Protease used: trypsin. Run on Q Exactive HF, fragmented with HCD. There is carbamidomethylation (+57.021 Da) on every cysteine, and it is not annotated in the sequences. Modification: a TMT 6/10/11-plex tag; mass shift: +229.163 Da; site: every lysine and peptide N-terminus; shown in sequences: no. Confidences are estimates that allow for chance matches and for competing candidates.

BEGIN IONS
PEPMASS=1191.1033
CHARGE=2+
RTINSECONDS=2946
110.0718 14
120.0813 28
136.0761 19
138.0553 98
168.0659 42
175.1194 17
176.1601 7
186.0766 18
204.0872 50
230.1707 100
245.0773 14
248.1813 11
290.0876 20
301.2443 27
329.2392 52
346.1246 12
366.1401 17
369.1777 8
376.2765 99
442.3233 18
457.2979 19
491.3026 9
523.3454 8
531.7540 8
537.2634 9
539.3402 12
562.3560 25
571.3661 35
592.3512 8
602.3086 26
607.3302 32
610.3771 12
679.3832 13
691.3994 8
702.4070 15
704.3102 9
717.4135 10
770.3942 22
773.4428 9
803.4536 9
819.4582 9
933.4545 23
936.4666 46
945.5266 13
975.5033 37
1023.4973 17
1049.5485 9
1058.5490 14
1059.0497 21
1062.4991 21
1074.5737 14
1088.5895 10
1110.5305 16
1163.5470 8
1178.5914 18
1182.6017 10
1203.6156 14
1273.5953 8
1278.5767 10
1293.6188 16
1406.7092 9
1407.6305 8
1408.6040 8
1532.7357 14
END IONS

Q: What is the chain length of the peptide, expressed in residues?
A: It contains 16 residues.

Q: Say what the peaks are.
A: cleaved tag 230.1707 | a1 301.2443 | b1 329.2392 | int(DET) 346.1246 | y1 376.2765 | b2 442.3233 | y2 562.3560 | b3 571.3661 | y3 691.3994 | b4 702.4070 | b5 803.4536 | y4 819.4582 | b7 975.5033 | y6 1049.5485 | b8 1088.5895 | y7 1178.5914 | b9 1203.6156 | y8 1293.6188 | y9 1406.7092

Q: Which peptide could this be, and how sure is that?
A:
  VLEMTGDIDETEQEWK - almost certain